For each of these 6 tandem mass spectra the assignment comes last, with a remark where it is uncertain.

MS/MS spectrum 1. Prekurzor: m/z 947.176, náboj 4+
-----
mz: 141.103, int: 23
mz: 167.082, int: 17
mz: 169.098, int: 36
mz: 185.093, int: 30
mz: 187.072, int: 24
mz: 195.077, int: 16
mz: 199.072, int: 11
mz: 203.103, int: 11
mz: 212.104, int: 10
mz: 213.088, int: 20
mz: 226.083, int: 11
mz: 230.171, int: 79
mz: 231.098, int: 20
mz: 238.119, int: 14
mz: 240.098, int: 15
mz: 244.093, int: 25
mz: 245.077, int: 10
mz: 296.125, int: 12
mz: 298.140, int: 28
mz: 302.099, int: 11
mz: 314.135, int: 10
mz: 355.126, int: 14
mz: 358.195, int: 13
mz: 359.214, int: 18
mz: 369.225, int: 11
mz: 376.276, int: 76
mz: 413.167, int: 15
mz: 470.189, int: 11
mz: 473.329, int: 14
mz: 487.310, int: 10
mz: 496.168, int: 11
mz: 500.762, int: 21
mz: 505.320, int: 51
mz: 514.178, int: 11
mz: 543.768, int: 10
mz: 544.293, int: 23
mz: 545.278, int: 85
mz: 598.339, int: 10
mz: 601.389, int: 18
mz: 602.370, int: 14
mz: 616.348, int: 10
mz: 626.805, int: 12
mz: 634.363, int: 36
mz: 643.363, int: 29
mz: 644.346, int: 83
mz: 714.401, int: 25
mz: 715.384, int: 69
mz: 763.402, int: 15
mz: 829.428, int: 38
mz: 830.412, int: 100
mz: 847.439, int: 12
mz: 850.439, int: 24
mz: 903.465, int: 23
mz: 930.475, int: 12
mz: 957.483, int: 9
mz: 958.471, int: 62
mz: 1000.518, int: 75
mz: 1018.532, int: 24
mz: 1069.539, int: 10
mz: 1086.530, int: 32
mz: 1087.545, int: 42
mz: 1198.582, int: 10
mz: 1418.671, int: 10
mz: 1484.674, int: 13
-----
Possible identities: no confident match
Observed mass: 3784.675 Da

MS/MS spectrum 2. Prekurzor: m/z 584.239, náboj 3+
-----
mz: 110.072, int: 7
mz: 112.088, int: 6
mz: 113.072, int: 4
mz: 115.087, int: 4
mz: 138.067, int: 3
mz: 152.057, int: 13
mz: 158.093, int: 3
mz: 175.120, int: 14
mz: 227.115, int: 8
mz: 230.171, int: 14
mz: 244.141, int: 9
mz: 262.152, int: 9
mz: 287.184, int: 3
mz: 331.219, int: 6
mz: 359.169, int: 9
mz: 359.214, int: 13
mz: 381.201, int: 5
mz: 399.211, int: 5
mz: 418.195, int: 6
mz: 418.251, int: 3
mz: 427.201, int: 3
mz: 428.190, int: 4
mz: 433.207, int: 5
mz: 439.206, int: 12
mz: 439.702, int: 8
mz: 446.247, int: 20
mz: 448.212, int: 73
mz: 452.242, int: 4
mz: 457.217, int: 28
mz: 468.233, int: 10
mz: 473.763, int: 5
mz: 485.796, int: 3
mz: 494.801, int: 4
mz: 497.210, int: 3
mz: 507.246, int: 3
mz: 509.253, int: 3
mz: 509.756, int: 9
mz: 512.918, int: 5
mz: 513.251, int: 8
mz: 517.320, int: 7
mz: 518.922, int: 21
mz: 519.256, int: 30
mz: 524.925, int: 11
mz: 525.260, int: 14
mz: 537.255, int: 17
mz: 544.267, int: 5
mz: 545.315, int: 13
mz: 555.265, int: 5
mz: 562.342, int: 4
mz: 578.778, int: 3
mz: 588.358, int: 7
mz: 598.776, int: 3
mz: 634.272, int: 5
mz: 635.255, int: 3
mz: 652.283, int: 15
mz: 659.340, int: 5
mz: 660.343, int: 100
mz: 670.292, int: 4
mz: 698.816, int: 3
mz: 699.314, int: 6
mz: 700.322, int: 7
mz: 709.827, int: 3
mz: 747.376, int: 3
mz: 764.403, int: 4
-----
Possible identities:
1. (tmt)-ESVDSRDS(ph)S(ph)HSR (35%)
2. (tmt)-ESVDSRDS(ph)SHS(ph)R (25%)
3. (tmt)-ESVDS(ph)RDSS(ph)HSR (25%)
4. (tmt)-ESVDS(ph)RDSSHS(ph)R (15%)
Positional isomers that this scan does not fully resolve.
Source protein: Thyroid hormone receptor-associated protein 3 (Thrap3, Q569Z6)
Protein positions: 736-747
Observed mass: 1749.695 Da
Peak labels (top candidate): 175.12 -> y1, 262.15 -> y2, 399.21 -> y3, 359.21 -> b1, 446.25 -> b2, 545.32 -> b3, 660.34 -> b4, 747.38 -> b5, 452.24 -> b6 2+, 509.76 -> b7 2+, 158.09 -> y1-NH3, 244.14 -> y2-H2O, 381.20 -> y3-H2O, 468.23 -> y4-H3PO4, 544.27 -> b8-H3PO4 2+, 331.22 -> a1, 418.25 -> a2, 517.32 -> a3, 359.17 -> int. DSR, 110.07 -> immonium H, 112.09 -> immonium R-NH3, 230.17 -> whole tag

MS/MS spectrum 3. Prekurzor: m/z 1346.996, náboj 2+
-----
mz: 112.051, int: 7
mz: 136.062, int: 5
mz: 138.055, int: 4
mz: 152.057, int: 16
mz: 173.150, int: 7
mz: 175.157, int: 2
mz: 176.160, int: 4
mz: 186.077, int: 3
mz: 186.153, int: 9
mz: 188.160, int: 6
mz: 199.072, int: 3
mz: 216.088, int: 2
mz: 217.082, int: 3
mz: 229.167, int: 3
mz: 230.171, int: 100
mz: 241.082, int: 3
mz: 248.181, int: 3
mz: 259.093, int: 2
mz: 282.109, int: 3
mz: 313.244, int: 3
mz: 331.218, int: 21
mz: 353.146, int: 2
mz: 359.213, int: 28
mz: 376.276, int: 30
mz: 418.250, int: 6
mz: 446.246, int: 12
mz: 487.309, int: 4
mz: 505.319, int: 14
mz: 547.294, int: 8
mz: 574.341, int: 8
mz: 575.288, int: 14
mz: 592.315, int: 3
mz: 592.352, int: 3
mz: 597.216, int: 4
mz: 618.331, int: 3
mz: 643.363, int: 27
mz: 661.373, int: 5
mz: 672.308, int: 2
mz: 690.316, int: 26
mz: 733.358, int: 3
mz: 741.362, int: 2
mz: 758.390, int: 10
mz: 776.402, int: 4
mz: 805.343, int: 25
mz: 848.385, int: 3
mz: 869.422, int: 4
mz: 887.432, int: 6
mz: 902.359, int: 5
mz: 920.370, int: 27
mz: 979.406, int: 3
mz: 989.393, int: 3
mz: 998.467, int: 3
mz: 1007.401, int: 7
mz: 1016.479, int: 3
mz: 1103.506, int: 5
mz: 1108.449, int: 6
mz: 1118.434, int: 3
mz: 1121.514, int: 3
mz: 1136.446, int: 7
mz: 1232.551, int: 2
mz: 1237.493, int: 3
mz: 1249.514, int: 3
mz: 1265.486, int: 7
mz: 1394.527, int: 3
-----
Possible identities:
1. (tmt)-ESEDDDSEEES(ph)EEDS(ph)SEK(tmt) (60%)
2. (tmt)-ESEDDDSEEES(ph)EEDSS(ph)EK(tmt) (35%)
Positional isomers that this scan does not fully resolve.
Source protein: 17S U2 SnRNP complex component HTATSF1 (Htatsf1, Q8BGC0)
Protein positions: 537-554
Observed mass: 2691.977 Da
Peak labels (top candidate): 376.28 -> y1, 505.32 -> y2, 592.35 -> y3, 359.21 -> b1, 446.25 -> b2, 575.29 -> b3, 690.32 -> b4, 805.34 -> b5, 920.37 -> b6, 1007.40 -> b7, 1136.45 -> b8, 1265.49 -> b9, 1394.53 -> b10, 487.31 -> y2-H2O, 574.34 -> y3-H2O, 661.37 -> y4-H3PO4, 776.40 -> y5-H3PO4, 672.31 -> b4-H2O, 902.36 -> b6-H2O, 989.39 -> b7-H2O, 1118.43 -> b8-H2O, 331.22 -> a1, 418.25 -> a2, 547.29 -> a3, 979.41 -> a7, 1108.45 -> a8, 1237.49 -> a9, 199.07 -> int. SE-H2O, 217.08 -> int. SE, 241.08 -> int. EE-H2O, 259.09 -> int. EE, 230.17 -> whole tag

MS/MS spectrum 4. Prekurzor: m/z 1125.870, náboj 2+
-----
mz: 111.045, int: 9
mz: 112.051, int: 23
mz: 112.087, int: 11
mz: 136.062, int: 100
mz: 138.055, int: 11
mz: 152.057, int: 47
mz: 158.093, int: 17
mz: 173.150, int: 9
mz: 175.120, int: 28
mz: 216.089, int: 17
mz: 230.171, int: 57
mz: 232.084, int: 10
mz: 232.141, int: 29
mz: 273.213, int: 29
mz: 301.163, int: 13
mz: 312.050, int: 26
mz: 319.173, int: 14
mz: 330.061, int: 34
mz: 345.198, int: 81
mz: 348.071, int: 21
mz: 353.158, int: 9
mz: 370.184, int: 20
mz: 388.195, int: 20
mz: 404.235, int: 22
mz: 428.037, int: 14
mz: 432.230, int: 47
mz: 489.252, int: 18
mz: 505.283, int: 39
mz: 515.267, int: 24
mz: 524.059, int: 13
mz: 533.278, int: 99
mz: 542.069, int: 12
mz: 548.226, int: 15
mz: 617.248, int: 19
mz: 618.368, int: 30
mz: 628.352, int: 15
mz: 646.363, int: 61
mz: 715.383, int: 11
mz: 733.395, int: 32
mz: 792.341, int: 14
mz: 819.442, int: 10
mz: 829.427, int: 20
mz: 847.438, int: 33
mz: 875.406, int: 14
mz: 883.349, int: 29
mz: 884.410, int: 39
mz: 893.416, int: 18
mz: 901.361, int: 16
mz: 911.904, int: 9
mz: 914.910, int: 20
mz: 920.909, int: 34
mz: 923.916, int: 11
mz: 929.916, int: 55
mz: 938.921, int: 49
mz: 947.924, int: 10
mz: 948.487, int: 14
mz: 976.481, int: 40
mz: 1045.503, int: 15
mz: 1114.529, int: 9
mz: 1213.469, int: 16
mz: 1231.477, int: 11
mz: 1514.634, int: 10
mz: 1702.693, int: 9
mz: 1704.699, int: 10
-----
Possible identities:
1. (tmt)-DSTISNES(ph)S(ph)QS(ph)C(cam)S(ph)SGR (65%)
2. (tmt)-DSTISNES(ph)S(ph)QS(ph)C(cam)SS(ph)GR (35%)
Positional isomers that this scan does not fully resolve.
Source protein: Small G protein signaling modulator 1 (Sgsm1, Q8BPQ7)
Protein positions: 645-660
Observed mass: 2249.725 Da
Peak labels (top candidate): 175.12 -> y1, 232.14 -> y2, 319.17 -> y3, 345.20 -> b1, 432.23 -> b2, 533.28 -> b3, 646.36 -> b4, 733.40 -> b5, 847.44 -> b6, 976.48 -> b7, 158.09 -> y1-NH3, 301.16 -> y3-H2O, 388.20 -> y4-H3PO4, 548.23 -> y5-H3PO4, 515.27 -> b3-H2O, 628.35 -> b4-H2O, 715.38 -> b5-H2O, 829.43 -> b6-H2O, 1045.50 -> b8-H3PO4, 404.24 -> a2, 505.28 -> a3, 618.37 -> a4, 819.44 -> a6, 948.49 -> a7, 112.09 -> immonium R-NH3, 230.17 -> whole tag

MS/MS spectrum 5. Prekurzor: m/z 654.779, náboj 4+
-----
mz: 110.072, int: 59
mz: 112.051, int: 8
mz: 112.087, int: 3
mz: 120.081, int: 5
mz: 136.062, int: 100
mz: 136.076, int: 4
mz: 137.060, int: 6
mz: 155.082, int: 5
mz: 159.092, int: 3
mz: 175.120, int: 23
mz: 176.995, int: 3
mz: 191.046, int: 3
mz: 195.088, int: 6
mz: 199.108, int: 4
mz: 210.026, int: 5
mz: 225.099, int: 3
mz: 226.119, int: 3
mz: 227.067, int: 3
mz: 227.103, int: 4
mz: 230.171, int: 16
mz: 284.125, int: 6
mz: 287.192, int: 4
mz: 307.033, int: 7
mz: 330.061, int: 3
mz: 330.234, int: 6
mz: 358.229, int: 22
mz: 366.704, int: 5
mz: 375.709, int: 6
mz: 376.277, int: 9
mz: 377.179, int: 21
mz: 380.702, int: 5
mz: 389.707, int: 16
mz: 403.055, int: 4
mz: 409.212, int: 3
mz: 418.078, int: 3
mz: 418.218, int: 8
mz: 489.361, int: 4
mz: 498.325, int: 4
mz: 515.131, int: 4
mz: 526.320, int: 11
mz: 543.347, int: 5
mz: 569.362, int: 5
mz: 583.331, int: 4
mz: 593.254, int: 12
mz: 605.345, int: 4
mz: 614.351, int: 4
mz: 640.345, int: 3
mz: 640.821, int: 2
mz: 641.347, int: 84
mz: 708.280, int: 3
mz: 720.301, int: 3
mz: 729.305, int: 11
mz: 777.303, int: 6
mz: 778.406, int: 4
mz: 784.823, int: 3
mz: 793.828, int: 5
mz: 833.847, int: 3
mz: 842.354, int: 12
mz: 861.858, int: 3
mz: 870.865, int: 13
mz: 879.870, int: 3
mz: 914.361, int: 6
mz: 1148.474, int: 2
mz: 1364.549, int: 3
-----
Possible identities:
1. (tmt)-GAPADHGPEGSGGERHS(ph)DTDSDR (95%)
2. (tmt)-GAPADHGPEGS(ph)GGERHSDTDSDR (5%)
Positional isomers that this scan does not fully resolve.
Theoretical neutral mass: 2615.0837 Da
Bond coverage: 10 of 22
Source protein: Translocation protein SEC62 (Sec62, Q8BU14)
Protein positions: 325-347
Observed mass: 2615.087 Da
Peak labels (top candidate): 175.12 -> y1, 377.18 -> y3, 593.25 -> y5, 708.28 -> y6, 777.30 -> y22 3+, 287.19 -> b1, 358.23 -> b2, 526.32 -> b4, 641.35 -> b5, 778.41 -> b6, 389.71 -> b6 2+, 418.22 -> b7 2+, 914.36 -> y8-H3PO4, 729.31 -> y14-H3PO4 2+, 793.83 -> y15-H3PO4 2+, 842.35 -> y16-H3PO4 2+, 870.87 -> y17-H3PO4 2+, 380.70 -> b6-H2O 2+, 409.21 -> b7-H2O 2+, 330.23 -> a2, 498.33 -> a4, 155.08 -> int. GP, 195.09 -> int. HG, 199.11 -> int. PE-CO, 227.10 -> int. PE, 284.13 -> int. PAD, 110.07 -> immonium H, 112.09 -> immonium R-NH3, 230.17 -> whole tag

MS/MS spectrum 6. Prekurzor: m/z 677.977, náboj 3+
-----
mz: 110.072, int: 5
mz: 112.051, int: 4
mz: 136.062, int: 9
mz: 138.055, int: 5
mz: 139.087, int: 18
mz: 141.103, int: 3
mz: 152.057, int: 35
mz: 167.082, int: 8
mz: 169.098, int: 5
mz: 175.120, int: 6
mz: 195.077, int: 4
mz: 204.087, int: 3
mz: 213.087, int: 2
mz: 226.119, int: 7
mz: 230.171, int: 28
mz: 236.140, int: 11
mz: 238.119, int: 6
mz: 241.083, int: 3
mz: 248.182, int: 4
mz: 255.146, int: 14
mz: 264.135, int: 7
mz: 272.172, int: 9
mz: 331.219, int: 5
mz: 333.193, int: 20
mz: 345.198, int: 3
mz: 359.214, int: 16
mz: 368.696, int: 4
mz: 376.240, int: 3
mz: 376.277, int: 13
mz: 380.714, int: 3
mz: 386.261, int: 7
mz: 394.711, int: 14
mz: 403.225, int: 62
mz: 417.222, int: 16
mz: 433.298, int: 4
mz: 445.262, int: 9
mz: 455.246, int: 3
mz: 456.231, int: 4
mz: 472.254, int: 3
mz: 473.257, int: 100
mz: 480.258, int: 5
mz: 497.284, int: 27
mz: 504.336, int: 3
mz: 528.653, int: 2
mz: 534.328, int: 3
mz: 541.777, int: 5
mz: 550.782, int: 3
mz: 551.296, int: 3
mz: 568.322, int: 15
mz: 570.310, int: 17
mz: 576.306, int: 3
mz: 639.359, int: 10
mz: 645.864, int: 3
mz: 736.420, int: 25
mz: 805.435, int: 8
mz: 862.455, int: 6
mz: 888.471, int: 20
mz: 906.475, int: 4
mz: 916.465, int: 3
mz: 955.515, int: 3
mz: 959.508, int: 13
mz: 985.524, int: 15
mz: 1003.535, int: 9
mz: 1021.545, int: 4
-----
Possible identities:
1. (tmt)-ENPPS(ph)PPTS(ph)PAAPQPR (95%)
Theoretical neutral mass: 2030.9067 Da
Bond coverage: 8 of 15
Source protein: Swi5-dependent recombination DNA repair protein 1 homolog (Sfr1, Q8BP27)
Observed mass: 2030.909 Da
Peak labels: 175.12 -> y1, 272.17 -> y2, 497.28 -> y4, 568.32 -> y5, 639.36 -> y6, 359.21 -> b1, 473.26 -> b2, 570.31 -> b3, 255.15 -> y2-NH3, 480.26 -> y4-NH3, 551.30 -> y5-NH3, 805.44 -> y8-H3PO4, 403.23 -> y8-H3PO4 2+, 906.48 -> y9-H3PO4, 1003.54 -> y10-H3PO4, 455.25 -> b2-H2O, 456.23 -> b2-NH3, 331.22 -> a1, 445.26 -> a2, 141.10 -> int. PA-CO, 169.10 -> int. PA, 226.12 -> int. PQ, 230.17 -> whole tag

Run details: Organism(s): Mus musculus. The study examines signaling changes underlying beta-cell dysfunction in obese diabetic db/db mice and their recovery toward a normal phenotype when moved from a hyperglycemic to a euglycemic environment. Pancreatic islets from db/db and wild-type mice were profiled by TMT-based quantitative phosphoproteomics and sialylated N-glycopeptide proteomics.